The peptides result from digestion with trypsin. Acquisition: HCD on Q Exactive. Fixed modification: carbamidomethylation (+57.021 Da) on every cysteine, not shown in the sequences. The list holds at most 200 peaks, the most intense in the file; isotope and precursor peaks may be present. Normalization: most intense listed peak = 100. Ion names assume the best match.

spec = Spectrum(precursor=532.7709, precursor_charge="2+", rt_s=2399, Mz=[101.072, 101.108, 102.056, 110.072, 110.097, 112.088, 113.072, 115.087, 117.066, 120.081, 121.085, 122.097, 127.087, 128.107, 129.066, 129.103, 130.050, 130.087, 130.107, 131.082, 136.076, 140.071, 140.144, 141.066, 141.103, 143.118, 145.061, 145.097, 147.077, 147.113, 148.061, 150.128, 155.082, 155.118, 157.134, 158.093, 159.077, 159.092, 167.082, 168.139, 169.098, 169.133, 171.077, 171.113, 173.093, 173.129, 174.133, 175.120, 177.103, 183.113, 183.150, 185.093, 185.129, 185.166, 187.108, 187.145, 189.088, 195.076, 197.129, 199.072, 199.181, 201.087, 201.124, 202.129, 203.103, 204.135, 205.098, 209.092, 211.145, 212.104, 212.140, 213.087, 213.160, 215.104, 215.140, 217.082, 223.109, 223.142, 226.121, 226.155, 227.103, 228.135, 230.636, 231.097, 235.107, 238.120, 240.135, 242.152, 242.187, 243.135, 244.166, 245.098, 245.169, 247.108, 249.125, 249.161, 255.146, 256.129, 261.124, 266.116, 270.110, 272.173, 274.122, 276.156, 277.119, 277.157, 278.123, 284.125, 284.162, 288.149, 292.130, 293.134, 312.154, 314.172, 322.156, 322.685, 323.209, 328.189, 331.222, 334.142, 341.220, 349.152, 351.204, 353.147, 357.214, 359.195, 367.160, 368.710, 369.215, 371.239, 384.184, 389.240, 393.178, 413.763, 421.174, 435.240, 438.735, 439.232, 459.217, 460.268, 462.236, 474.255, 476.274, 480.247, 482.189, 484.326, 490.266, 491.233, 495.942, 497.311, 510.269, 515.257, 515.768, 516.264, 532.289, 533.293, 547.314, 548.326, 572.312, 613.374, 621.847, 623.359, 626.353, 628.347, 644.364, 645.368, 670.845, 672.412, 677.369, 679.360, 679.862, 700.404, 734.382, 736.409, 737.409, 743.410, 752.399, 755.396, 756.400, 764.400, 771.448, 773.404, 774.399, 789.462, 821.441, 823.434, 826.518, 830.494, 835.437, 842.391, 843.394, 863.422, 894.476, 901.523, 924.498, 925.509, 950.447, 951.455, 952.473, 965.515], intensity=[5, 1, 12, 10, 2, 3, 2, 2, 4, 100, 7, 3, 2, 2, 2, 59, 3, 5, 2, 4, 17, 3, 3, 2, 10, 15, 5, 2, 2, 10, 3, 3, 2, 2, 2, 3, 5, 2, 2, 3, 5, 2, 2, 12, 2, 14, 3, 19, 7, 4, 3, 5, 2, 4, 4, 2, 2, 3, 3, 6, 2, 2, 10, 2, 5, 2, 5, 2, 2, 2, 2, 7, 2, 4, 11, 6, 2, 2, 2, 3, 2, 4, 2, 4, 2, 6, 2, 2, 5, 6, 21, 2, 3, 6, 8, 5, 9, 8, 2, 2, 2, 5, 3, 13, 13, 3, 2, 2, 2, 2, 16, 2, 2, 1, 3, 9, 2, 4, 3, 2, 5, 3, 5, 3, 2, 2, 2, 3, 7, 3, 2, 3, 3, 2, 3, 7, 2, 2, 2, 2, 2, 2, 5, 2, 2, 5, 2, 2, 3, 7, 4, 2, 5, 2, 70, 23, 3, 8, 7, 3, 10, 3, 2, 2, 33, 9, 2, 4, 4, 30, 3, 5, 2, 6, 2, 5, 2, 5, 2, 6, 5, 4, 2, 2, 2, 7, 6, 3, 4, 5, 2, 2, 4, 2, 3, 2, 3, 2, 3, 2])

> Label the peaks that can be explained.
120.081 -> immonium F, 644.364 -> y6, 292.130 -> b3, 276.156 -> y2, 102.056 -> immonium E, 645.368 -> y6 13C, 322.685 -> y6(2+), 256.129 -> PAS internal, 369.215 -> PASL internal, 497.311 -> PASLK internal, 121.085 -> immonium F 13C, 238.120 -> PAS-H2O internal, 755.396 -> y7-H2O, 145.061 -> b2, 476.274 -> y4, 773.404 -> y7, 117.066 -> a2, 148.061 -> y1, 389.240 -> y3, 547.314 -> y5, 421.174 -> b4, 277.157 -> y2 13C, 393.178 -> a4, 130.050 -> y1-H2O, 274.122 -> b3-H2O, 756.400 -> y7-H2O 13C, 293.134 -> b3 13C, 626.353 -> y6-H2O, 334.142 -> GFE internal, 480.247 -> y9-H2O(2+), 314.172 -> y6-NH3(2+), 101.108 -> immonium K

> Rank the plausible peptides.
SGFEPASLKE
Assignment confidence: 99%

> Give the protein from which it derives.
Myosin-9 (MYH9, P35579), residues 39 to 48.

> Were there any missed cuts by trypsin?
1 (after K9).